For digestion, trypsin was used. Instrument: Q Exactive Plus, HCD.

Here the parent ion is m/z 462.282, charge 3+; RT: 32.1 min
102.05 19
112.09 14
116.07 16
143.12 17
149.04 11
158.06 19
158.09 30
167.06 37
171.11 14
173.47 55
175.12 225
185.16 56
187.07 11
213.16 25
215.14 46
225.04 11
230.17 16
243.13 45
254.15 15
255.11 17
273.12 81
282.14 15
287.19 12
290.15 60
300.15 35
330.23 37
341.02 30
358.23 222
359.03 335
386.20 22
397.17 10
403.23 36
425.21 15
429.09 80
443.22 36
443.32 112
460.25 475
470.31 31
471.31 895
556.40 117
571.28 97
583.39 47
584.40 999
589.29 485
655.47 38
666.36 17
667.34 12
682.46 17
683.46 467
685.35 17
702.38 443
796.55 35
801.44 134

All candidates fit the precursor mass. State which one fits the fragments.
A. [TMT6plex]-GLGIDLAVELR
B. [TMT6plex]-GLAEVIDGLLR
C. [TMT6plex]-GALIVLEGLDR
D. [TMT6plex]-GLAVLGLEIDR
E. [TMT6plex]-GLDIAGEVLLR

C. Series b and y, matched ions: 2 for A, 3 for B, 13 for C, 7 for D and 2 for E.

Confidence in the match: confident
Explained peaks: y1 +R = 175.12; y2 +D = 290.15; y3 +L = 403.23; y4 +G = 460.25; y5 +E = 589.29; y6 +L = 702.38; y7 +V = 801.44; b1 +[TMT6plex]-G = 287.19; b2 +A = 358.23; b3 +L = 471.31; b4 +I = 584.40; b5 +V = 683.46; b6 +L = 796.55; y1-NH3 = 158.09; y2-NH3 = 273.12; y3-NH3 = 386.20; y4-NH3 = 443.22; y5-H2O = 571.28; y6-NH3 = 685.35; a2 = 330.23; a3 = 443.32; a4 = 556.40; a5 = 655.47; GL-CO internal = 143.12; GL internal = 171.11; IV-CO internal = 185.16; EG internal = 187.07; IV internal = 213.16; LE-CO internal = 215.14; LE internal = 243.13; LEG-H2O internal = 282.14; LEG internal = 300.15; E immonium = 102.05; R-NH3 immonium = 112.09; cleaved tag = 230.17